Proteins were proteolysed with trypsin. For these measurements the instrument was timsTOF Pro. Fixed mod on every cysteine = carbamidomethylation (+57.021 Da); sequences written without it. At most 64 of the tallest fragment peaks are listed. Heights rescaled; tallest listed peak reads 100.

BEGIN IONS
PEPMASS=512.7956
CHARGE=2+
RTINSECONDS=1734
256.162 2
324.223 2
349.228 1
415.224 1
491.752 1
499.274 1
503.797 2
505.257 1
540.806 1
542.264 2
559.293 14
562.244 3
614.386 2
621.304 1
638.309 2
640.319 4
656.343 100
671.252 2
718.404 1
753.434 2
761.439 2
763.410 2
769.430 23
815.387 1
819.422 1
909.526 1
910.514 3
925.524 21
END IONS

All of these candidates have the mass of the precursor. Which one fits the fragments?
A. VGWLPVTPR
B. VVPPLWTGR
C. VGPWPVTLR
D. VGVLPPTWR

Candidate D.

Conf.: confident
Peak assignments:
* 256.162 = b3
* 503.797 = precursor-H2O^2+
* 542.264 = y4-NH3
* 559.293 = y4
* 656.343 = y5
* 769.430 = y6
* 925.524 = y8